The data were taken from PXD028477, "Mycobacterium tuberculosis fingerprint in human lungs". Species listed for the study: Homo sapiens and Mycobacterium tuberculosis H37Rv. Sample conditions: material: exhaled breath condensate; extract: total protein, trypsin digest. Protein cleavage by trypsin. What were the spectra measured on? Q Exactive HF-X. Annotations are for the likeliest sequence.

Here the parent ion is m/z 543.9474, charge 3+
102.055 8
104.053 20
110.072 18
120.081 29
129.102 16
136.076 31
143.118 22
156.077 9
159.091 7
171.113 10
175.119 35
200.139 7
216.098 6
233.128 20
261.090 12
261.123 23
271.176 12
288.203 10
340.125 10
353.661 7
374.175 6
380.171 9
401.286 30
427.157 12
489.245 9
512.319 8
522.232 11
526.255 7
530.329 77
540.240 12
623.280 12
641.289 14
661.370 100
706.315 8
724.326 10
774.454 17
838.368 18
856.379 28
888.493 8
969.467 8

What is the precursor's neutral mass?
1628.820 Da [(m/z − 1.00728) × 3].

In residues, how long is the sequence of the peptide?
Length: 14 residues.

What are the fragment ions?
y5 661.37
y4 530.33
y1 175.12
y3 401.29
b8 856.38
Imm-M 104.05
Imm-H 110.07
b8-H2O 838.37
y6 774.45
b6 641.29
y2-NH3 271.18
b4 427.16
int(ME) 261.09
b6-H2O 623.28
b5 540.24
b5-H2O 522.23
y2 288.20
b7-H2O 724.33
b3 340.13
y4-H2O 512.32
b9 969.47
Imm-E 102.06
y7 888.49
int(TN) 216.10
int(IME) 374.18

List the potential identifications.
DSHSLTTNIMEILR
Confidence: 99%
Lower-ranked matches: none found

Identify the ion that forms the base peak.
The annotation at m/z 661.370 is y5, which stands for the last 5 residues (MEILR), charge 1+.

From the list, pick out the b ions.
b3, b4, b5, b6, b8 and b9.

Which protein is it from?
Fibrinogen alpha chain (FGA, P02671, Homo sapiens), residues 101 to 114.